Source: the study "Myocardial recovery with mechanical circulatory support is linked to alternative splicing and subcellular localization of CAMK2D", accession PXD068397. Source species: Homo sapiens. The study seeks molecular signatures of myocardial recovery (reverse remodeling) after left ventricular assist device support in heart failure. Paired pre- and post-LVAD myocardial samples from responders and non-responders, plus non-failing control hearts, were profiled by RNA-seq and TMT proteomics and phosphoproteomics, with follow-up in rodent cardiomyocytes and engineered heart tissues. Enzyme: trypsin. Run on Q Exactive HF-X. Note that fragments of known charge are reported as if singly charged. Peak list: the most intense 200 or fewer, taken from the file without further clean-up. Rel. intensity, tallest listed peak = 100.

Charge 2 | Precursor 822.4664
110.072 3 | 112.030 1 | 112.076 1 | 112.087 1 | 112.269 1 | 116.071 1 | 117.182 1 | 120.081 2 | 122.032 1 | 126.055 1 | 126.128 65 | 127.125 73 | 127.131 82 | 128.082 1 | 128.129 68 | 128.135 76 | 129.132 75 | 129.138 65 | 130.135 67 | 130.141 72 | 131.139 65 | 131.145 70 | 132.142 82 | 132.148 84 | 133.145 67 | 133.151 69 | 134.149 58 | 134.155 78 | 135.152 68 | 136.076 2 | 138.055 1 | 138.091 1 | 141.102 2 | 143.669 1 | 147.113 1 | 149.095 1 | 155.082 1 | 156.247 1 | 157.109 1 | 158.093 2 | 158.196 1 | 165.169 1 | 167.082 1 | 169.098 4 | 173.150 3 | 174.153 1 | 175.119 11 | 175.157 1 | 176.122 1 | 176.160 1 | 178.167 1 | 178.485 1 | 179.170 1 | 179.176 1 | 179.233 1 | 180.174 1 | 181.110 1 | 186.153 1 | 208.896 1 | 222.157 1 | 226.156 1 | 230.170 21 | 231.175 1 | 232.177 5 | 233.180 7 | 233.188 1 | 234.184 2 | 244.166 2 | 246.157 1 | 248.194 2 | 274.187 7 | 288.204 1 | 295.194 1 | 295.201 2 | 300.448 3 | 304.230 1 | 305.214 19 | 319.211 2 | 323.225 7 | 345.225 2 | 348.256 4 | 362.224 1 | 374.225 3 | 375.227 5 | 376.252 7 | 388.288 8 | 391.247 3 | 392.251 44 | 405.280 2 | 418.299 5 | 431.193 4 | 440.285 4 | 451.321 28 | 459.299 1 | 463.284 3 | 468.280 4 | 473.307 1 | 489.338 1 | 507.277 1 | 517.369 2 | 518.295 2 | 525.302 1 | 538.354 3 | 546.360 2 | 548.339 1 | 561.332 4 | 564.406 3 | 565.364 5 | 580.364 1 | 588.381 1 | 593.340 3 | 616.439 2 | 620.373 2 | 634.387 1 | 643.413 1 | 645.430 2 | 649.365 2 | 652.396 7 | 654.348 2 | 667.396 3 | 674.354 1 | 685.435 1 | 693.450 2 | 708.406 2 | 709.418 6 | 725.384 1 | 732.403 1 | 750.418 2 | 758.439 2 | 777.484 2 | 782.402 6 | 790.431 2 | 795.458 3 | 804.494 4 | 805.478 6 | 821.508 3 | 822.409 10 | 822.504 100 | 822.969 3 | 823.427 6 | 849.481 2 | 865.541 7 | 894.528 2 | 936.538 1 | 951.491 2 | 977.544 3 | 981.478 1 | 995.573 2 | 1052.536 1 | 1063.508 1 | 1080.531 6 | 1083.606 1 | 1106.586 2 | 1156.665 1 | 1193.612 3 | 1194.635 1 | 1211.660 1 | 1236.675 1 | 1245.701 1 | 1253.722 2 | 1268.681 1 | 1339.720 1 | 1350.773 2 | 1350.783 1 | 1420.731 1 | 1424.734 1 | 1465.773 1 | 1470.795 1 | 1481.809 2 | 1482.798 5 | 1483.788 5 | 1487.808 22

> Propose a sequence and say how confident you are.
  [TMTpro]-ASWTVQESK[TMTpro] 99%

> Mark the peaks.
132.148 → tag reporter
132.142 → tag reporter
127.131 → tag reporter
134.155 → tag reporter
128.135 → tag reporter
129.132 → tag reporter
127.125 → tag reporter
130.141 → tag reporter
131.145 → tag reporter
133.151 → tag reporter
128.129 → tag reporter
135.152 → tag reporter
133.145 → tag reporter
130.135 → tag reporter
126.128 → tag reporter
129.138 → tag reporter
131.139 → tag reporter
134.149 → tag reporter
451.321 → y1
305.214 → whole tag
376.252 → b1
348.256 → a1
463.284 → b2
1193.612 → b8
977.544 → b6
795.458 → y4
538.354 → y2
667.396 → y3
750.418 → b4
849.481 → b5
1106.586 → b7
649.365 → b3
894.528 → y5
995.573 → y6
732.403 → b4-18
1268.681 → y8

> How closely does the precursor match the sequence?
m/z (calc) = 822.4661; error = +0.4 ppm.

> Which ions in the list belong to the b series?
b1, b2, b3, b4, b5, b6, b7 and b8.